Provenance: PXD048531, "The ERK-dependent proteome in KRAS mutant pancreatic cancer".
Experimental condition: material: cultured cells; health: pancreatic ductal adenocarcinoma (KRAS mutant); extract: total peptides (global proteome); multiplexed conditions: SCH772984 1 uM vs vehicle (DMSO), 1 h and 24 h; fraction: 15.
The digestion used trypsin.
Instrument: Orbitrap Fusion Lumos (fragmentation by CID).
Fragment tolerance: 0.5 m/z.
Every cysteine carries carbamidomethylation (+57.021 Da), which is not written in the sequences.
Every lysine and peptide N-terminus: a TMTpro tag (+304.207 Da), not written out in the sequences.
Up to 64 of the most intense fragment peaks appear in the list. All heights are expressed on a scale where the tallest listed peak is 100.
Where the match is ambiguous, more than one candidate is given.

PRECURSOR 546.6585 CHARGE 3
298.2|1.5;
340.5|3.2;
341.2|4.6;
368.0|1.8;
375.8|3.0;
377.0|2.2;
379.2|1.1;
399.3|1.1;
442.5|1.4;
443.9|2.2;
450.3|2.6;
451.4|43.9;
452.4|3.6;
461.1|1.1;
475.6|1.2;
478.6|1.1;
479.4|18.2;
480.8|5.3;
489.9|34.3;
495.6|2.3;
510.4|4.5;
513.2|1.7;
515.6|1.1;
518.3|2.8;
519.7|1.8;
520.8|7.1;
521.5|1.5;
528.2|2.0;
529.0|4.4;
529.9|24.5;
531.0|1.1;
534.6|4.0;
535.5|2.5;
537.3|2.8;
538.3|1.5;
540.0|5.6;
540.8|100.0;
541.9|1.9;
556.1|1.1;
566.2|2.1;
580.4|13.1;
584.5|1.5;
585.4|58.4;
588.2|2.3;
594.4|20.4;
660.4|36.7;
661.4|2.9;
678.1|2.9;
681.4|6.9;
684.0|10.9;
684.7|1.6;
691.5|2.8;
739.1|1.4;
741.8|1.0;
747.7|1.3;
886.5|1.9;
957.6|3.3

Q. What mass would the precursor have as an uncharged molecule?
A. Evaluating 3 × (m/z − 1.00728) gives 1636.954 Da.

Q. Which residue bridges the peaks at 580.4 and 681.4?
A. Here the gap is 101.0, a match for threonine (T) with its residue mass of 101.0.

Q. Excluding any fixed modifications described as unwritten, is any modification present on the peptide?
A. No, none to report.

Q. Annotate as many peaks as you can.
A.
m/z 540.8: p-H2O 3+
m/z 585.4: b8-H2O 2+
m/z 451.4: y1
m/z 660.4: b3
m/z 489.9: y6 2+
m/z 529.9: b7 2+
m/z 479.4: b6 2+
m/z 580.4: y2
m/z 520.8: b7-H2O 2+
m/z 681.4: y3
m/z 480.8: y6-H2O 2+
m/z 341.2: y3 2+
m/z 452.4: y1 isotope
m/z 957.6: b6
m/z 661.4: b3 isotope
m/z 443.9: b5 2+
m/z 886.5: b5

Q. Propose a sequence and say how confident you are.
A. ELIPEATEK
Reliability: 0.99
Next best: none close

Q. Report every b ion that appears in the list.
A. b3, b5, b6 and b7.